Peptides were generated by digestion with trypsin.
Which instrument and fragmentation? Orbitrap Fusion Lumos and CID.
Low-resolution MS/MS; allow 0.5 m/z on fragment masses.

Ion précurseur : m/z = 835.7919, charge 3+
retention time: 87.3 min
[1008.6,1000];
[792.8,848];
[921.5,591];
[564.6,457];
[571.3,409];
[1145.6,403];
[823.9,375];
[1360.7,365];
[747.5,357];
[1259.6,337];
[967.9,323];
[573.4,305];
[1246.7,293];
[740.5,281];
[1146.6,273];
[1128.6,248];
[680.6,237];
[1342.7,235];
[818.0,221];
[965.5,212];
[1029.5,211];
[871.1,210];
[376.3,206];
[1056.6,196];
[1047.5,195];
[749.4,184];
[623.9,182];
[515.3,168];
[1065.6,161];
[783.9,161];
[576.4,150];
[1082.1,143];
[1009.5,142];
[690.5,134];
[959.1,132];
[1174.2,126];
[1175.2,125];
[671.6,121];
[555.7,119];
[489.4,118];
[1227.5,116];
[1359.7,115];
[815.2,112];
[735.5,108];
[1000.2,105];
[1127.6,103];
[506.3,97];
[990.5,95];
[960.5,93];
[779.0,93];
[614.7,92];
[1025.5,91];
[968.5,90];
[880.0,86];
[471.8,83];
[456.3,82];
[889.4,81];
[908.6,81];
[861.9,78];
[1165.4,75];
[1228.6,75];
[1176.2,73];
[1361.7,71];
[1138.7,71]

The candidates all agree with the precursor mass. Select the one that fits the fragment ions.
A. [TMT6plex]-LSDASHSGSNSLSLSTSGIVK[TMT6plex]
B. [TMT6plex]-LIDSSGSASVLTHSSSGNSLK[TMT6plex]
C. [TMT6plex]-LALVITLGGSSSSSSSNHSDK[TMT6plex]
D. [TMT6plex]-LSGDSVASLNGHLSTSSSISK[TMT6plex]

Option B.

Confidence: confident
Peak identities:
376.3,y1
489.4,y2
576.4,y3
690.5,y4
747.5,y5
921.5,y7
1008.6,y8
1145.6,y9
573.4,y9++
1246.7,y10
623.9,y10++
1359.7,y11
680.6,y11++
967.9,y18++
1025.5,y19++
1082.1,y20++
456.3,b2
571.3,b3
889.4,b7
960.5,b8
1047.5,b9
1259.6,b11
1360.7,b12
749.4,b13++
792.8,b14++
880.0,b16++
908.6,b17++
965.5,b18++
1065.6,b20++
990.5,y8-H2O
1127.6,y9-H2O
959.1,y18-H2O++
1029.5,b9-H2O
740.5,b13-H2O++
783.9,b14-H2O++
871.1,b16-H2O++
1000.2,b19-H2O++
1056.6,b20-H2O++
1128.6,y9-NH3 or b10-H2O
1342.7,b12-H2O or y11-NH3
1009.5,y8 iso1
1361.7,b12 iso1